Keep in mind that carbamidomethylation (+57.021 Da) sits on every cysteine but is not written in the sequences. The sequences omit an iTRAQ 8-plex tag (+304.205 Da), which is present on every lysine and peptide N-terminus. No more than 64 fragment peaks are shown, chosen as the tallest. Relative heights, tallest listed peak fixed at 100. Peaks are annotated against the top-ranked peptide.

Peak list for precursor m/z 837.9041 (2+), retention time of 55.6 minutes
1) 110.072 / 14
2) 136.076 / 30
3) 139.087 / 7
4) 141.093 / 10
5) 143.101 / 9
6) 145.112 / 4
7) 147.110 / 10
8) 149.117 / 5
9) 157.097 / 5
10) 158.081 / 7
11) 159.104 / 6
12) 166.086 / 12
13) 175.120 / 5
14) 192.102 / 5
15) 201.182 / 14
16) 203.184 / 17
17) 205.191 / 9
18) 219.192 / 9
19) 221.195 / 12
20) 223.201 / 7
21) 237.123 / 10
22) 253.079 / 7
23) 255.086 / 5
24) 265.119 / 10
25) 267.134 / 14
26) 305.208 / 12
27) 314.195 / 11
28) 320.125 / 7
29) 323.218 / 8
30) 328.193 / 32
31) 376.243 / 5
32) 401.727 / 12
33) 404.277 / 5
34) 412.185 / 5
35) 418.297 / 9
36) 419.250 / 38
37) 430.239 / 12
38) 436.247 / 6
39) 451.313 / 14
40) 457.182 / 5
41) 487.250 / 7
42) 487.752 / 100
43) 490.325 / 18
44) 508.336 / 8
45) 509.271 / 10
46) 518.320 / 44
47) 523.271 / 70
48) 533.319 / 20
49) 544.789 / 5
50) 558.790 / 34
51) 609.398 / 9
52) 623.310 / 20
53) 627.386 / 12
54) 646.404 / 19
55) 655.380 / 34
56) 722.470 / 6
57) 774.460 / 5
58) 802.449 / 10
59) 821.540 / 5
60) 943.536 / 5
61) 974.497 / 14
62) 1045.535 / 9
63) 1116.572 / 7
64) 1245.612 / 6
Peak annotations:
* 166.086 = y1
* 267.134 = y2
* 419.250 = b1
* 518.320 = b2
* 655.380 = b3
* 802.449 = b4
* 974.497 = b6
* 487.752 = b6++
* 1045.535 = b7
* 523.271 = b7++
* 1116.572 = b8
* 558.790 = b8++
* 1245.612 = b9
* 623.310 = b9++
* 412.185 = y3-H2O
* 490.325 = a2
* 627.386 = a3
* 237.123 = int YT-CO
* 265.119 = int YT
* 320.125 = int FGD
* 457.182 = int HFGD
* 110.072 = imm(H)
* 136.076 = imm(Y)
ID: NVHFGDAAEYTF [high]
PTMs: only the fixed ones | Formula: C70[13C]7H107N18[15N]O23 | Calculated mass: 1673.7992 Da | Bonds covered: 10 of 11 | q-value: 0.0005 | Precursor neutral mass: 1673.794 Da

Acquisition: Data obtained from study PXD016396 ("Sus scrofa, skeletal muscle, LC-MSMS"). The sample comes from Sus scrofa domesticus. Experimental condition: run type: fraction series; strain: Duroc x Landrace x Large White crossbred; material: longissimus dorsi skeletal muscle; multiplexed diets: control (1.31% lysine), lysine deficiency (0.83% lysine), lysine rescue, pooled reference; fraction: 12. Proteolysis was carried out with trypsin. Instrument and fragmentation method: Orbitrap Fusion, HCD.